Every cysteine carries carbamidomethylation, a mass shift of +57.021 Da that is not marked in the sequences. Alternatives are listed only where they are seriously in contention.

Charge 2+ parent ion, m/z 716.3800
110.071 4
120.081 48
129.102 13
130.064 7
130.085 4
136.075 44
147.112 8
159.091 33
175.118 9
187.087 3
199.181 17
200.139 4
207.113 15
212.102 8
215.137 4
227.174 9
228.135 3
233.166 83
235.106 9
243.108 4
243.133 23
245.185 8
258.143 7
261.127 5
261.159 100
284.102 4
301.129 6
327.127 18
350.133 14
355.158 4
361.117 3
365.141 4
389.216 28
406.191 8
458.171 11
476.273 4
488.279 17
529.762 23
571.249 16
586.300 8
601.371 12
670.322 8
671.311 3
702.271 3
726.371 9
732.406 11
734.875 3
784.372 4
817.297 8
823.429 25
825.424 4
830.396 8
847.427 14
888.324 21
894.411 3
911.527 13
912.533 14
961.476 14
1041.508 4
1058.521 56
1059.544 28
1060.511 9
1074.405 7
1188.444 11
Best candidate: LFLPNDMLVNQK
Chance of being right: 90%
Modified residues: none
Monoisotopic mass: 1430.7592 Da
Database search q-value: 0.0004
Source protein: Histidinol-phosphatase (HIS2, P38635)
Protein positions: 186-197
Organism: Saccharomyces cerevisiae
Neutral mass: 1430.745 Da
Order not fixed by the main ion series: L1-F2, N10-Q11
Matched peaks: imm. F (120.08), y1-18 (129.10), y1-17 (130.09), y1 (147.11), int(PN) (212.10), a2 (233.17), int(NQ) (243.11), y2-17 (258.14), b2 (261.16), int(PND) (327.13), int(NDM) (361.12), y3 (389.22), int(PNDM) (458.17), y4 (488.28), y9^2+ (529.76), int(PNDML) (571.25), y10^2+ (586.30), y5 (601.37), int(PNDMLV) (670.32), y6 (732.41), y7-17 (830.40), y7 (847.43), y8 (961.48), y9-17 (1041.51), y9 (1058.52)

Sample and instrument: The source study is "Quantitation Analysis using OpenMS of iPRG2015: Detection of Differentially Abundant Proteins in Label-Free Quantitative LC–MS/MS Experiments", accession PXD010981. Sample origin: Saccharomyces cerevisiae. Yeast tryptic digest (200 ng) spiked with six protein digests; reduced, iodoacetamide-alkylated, trypsin digested; 110 min C18 nanoLC gradient on Easy-nLC 1000; Q Exactive DDA top-10 HCD, profile mode. Experimental condition: strain: S288c (ATCC 204508); material: tryptic digest of whole cells with spiked-in protein digests; spike-in mixture: sample 1. Proteolysis was carried out with trypsin. Instrument: Q Exactive, HCD.